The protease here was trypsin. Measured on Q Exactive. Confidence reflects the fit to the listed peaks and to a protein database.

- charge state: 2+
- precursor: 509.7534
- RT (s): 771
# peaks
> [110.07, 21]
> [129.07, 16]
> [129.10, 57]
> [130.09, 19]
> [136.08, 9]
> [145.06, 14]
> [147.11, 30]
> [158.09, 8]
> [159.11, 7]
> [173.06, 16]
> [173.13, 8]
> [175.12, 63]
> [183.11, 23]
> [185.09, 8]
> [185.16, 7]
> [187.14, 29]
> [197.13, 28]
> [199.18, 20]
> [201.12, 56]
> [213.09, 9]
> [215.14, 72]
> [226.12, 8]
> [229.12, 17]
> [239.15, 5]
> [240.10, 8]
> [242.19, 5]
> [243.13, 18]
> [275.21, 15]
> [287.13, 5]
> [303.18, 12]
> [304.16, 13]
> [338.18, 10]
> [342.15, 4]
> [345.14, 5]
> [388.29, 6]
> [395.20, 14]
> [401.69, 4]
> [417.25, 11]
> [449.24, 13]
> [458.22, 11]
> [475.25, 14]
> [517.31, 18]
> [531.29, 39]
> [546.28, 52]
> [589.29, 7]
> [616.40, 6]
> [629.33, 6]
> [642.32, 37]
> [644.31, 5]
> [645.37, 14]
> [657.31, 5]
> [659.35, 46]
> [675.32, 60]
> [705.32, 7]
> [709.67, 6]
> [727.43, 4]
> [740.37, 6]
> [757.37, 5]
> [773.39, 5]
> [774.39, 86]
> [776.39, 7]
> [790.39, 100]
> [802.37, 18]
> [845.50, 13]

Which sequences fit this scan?
EVMQNIER
Probability correct: 99%

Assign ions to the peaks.
158.09  y1-NH3+
175.12  y1+
201.12  a2+
229.12  b2+
287.13  y2-NH3+
304.16  y2+
342.15  b3-H2O+
417.25  y3+
531.29  y4+
642.32  y5-NH3+
659.35  y5+
790.39  y6+